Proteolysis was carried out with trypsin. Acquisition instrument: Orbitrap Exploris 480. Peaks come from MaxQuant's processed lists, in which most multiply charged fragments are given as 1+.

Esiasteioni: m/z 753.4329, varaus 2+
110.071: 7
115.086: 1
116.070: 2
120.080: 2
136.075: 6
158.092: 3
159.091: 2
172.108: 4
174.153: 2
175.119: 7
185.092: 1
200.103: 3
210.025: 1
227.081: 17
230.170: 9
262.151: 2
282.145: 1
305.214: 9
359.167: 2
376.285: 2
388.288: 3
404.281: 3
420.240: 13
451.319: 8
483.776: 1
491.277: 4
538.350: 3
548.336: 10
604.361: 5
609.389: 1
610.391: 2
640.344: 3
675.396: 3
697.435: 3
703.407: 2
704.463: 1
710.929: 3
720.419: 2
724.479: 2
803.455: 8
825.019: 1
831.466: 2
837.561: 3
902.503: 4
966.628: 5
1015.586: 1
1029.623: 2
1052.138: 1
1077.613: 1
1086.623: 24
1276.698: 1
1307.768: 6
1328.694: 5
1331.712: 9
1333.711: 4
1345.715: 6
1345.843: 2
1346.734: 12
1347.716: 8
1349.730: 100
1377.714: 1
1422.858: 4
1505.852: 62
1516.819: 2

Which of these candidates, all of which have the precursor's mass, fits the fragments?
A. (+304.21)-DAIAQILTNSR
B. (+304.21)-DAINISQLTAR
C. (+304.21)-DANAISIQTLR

A - (+304.21)-DAIAQILTNSR.

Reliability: firm, 99%
Assignments: 175.12: y1, 262.15: y2, 703.41: y6, 831.47: y7, 902.50: y8, 1015.59: y9, 1086.62: y10, 420.24: b1, 491.28: b2, 604.36: b3, 675.40: b4, 803.46: b5, 1029.62: b7, 158.09: y1-17, 359.17: y3-17, 1505.85: parent, 305.21: cleaved tag